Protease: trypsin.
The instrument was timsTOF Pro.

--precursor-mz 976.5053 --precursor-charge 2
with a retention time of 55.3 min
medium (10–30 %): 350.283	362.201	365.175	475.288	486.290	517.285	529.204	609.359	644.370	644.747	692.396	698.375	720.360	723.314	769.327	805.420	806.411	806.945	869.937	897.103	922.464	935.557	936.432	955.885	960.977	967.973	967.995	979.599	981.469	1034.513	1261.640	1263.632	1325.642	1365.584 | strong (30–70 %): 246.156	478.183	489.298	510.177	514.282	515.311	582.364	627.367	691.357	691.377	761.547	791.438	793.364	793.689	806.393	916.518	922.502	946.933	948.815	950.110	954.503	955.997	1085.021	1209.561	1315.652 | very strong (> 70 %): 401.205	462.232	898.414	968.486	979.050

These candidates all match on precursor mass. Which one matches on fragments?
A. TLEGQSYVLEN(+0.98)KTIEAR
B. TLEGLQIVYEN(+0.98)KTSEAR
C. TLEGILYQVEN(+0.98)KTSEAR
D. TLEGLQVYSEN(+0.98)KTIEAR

(C)

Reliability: probable
What each peak is:
246.156 → y2 +AR
462.232 → y4 +SE
691.377 → y6 +KT
806.393 → y7 +N(+0.98)
1034.513 → y9 +VE
1325.642 → y11 +YQ
401.205 → b4
514.282 → b5 +I
627.367 → b6 +L
1261.640 → b11
609.359 → b6-H2O
486.290 → a5
967.995 → p-NH3++